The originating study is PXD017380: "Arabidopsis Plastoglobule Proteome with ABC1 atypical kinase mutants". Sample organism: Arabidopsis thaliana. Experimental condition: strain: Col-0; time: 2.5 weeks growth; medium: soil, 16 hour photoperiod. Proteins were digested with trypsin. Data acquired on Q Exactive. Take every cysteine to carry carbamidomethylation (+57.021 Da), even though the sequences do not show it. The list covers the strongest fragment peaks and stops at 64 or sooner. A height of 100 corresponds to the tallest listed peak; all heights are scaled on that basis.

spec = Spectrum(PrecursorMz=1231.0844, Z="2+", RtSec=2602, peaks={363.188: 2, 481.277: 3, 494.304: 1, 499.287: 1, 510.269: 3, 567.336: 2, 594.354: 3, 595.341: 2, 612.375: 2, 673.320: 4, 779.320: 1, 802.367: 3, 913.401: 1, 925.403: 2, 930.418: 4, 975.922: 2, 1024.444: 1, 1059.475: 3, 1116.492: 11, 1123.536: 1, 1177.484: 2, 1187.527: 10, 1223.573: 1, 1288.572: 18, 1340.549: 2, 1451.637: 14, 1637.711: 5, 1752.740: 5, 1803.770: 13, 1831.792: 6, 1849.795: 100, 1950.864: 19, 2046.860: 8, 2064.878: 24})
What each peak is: 363.188: y(3), 673.320: y(5), 802.367: y(6), 930.418: y(7), 1059.475: y(8), 1116.492: y(9), 1187.527: y(10), 1288.572: y(11), 1451.637: y(12), 1637.711: y(13), 1752.740: y(14), 1849.795: y(15), 925.403: y(15)++, 1950.864: y(16), 975.922: y(16)++, 2064.878: y(17), 612.375: b(6), 913.401: y(7)-NH3, 1831.792: y(15)-H2O, 2046.860: y(17)-H2O, 1024.444: y(17)-NH3++, 494.304: b(5)-NH3, 594.354: b(6)-H2O, 595.341: b(6)-NH3
Possible identities:
1. IGILNTPS(fo)WYTAGEQEYFTDK (0.90)
Monoisotopic mass: 2460.1485 Da
Mass error: +2.3 ppm
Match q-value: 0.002
Neutral mass: 2460.154 Da